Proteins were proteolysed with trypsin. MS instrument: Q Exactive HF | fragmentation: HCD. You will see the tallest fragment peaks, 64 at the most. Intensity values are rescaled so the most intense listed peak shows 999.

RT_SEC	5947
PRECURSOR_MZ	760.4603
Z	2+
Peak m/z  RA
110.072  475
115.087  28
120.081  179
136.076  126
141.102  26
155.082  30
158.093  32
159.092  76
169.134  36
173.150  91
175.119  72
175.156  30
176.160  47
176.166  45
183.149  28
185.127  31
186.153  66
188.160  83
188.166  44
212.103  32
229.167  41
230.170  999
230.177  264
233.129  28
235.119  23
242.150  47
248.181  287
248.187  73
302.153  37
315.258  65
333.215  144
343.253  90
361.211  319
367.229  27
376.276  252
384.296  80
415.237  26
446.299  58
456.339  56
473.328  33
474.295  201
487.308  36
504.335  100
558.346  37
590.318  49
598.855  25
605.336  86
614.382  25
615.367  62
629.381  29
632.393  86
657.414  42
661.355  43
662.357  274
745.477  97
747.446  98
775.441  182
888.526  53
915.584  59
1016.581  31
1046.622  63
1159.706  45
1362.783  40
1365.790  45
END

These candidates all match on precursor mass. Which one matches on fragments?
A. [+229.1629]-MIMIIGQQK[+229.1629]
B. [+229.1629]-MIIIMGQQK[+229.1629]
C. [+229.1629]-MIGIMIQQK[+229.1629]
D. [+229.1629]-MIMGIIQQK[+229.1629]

Choice D ([+229.1629]-MIMGIIQQK[+229.1629]). Counting the matched b and y ions gives 11 for A, 9 for B, 11 for C and 14 for D.

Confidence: confident
Marked peaks: 376.276 -> y1, 504.335 -> y2, 632.393 -> y3, 745.477 -> y4, 915.584 -> y6, 1046.622 -> y7, 1159.706 -> y8, 361.211 -> b1, 474.295 -> b2, 605.336 -> b3, 662.357 -> b4, 775.441 -> b5, 888.526 -> b6, 1016.581 -> b7, 487.308 -> y2-17, 614.382 -> y3-18, 615.367 -> y3-17, 333.215 -> a1, 446.299 -> a2, 747.446 -> a5, 302.153 -> internal-IMG, 415.237 -> internal-IMGI, 230.170 -> whole tag